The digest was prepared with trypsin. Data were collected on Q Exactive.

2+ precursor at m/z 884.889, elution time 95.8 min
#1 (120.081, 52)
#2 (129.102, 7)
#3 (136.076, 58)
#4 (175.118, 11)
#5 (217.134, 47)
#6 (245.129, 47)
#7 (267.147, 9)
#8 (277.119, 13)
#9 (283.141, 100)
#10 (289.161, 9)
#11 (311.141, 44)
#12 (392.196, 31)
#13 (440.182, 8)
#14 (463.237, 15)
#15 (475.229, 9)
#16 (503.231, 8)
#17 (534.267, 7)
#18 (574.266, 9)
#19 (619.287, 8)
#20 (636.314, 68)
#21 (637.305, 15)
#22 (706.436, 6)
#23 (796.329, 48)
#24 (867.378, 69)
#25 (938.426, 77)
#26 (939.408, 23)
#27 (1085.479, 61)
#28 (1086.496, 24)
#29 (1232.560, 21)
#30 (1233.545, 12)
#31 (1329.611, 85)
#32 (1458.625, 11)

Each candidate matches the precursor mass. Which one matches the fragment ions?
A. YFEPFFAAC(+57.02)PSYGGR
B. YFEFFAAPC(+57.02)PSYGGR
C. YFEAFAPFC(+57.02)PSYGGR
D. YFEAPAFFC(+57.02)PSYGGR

Answer: A
b and y ions matched in the spectrum: 12 for A, 8 for B, 8 for C and 8 for D.

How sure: 99%
Marked peaks: 175.118 [y1+], 289.161 [y3+], 636.314 [y6+], 796.329 [y7+], 867.378 [y8+], 938.426 [y9+], 1085.479 [y10+], 1232.560 [y11+], 1329.611 [y12+], 1458.625 [y13+], 311.141 [b2+], 440.182 [b3+], 619.287 [y6-NH3+], 283.141 [a2+], 217.134 [internal PF-CO], 245.129 [internal PF], 277.119 [internal FE], 392.196 [internal PFF], 463.237 [internal PFFA], 120.081 [imm. F], 136.076 [imm. Y]